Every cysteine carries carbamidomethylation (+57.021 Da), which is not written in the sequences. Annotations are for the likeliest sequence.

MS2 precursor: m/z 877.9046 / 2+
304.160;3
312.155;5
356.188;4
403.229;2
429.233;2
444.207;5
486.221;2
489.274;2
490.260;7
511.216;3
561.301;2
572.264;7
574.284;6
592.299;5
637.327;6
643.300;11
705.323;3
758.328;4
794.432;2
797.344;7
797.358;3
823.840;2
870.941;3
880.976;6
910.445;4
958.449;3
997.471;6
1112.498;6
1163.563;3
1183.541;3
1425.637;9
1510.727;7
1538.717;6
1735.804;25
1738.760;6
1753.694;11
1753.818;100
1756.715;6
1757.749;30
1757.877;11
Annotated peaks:
| m/z | ion |
|---|---|
| 304.160 | y2 |
| 312.155 | b3-H2O |
| 403.229 | y3 |
| 444.207 | b4 |
| 490.260 | y4 |
| 572.264 | b5 |
| 637.327 | y5 |
| 643.300 | b6 |
| 758.328 | b7 |
| 797.358 | y6 |
| 910.445 | y7 |
| 958.449 | b9 |
| 997.471 | y8 |
| 1112.498 | y9 |
| 1183.541 | y10 |
| 1425.637 | y12 |
| 1538.717 | y13 |
Assignment: DTINQADSLCFSVER
Probability correct: 0.99
Elemental formula: C72H115N21O28S | Calculated mass: 1753.7941 Da | Precursor error: +0.3 ppm | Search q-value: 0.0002 | Organism: Akkermansia muciniphila

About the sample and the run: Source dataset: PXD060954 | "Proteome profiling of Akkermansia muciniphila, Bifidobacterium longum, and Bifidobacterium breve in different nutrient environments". The biological material was derived from Akkermansia muciniphila ATCC BAA-835. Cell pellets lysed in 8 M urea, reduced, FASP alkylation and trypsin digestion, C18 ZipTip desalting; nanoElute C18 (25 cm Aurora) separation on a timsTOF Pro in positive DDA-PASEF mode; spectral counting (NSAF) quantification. Experimental condition: strain: ATCC BAA-835; treatment: monoculture; medium: BHI base medium; material: cell pellet; time: 24 h. Enzyme used for proteolysis: trypsin. Source instrument: timsTOF Pro.